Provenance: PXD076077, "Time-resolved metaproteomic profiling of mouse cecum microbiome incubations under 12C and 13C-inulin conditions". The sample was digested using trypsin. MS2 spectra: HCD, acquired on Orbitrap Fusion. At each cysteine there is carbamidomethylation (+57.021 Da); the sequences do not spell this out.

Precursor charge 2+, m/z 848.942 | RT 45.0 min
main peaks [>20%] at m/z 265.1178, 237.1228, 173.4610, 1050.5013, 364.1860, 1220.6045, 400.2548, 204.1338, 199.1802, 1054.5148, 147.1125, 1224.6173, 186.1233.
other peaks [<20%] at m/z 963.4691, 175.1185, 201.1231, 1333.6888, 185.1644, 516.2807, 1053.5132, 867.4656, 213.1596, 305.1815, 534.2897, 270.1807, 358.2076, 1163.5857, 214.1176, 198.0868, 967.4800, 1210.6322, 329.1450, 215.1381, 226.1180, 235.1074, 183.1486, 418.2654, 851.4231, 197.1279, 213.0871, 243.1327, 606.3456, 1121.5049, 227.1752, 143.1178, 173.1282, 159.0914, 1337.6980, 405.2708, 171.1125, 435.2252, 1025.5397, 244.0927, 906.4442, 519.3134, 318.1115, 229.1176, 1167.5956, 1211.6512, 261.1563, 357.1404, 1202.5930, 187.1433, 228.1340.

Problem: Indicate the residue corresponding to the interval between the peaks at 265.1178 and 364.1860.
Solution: Difference 99.0682, in line with valine (V) (residue mass 99.0684).

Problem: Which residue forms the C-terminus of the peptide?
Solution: Lysine, written K.

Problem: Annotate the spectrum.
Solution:
| m/z | ion |
|---|---|
| 143.1178 | int. LG-28 |
| 147.1125 | y1 |
| 171.1125 | int. LG |
| 173.1282 | int. IS-28 |
| 185.1644 | int. VL-28 |
| 186.1233 | y2-18 |
| 187.1433 | int. TL-28 |
| 197.1279 | int. TL-18 |
| 201.1231 | int. IS |
| 204.1338 | y2 |
| 213.1596 | int. VL |
| 215.1381 | int. TL |
| 237.1228 | a2 |
| 244.0927 | int. QD |
| 265.1178 | b2 |
| 270.1807 | int. VLG |
| 305.1815 | y3 |
| 364.1860 | b3 |
| 400.2548 | y4-18 |
| 418.2654 | y4 |
| 516.2807 | b5-18 |
| 519.3134 | y5 |
| 534.2897 | b5 |
| 606.3456 | y6 |
| 906.4442 | y9 |
| 963.4691 | y10 |
| 1050.5013 | y11 |
| 1163.5857 | y12 |
| 1202.5930 | y13-18 |
| 1220.6045 | y13 |
| 1333.6888 | y14 |

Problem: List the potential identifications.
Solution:
* TYVLGISGGQDSTLTGK: 99%

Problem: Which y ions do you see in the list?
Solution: y1, y2, y3, y4, y5, y6, y9, y10, y11, y12, y13 and y14.

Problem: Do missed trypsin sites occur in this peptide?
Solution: None present.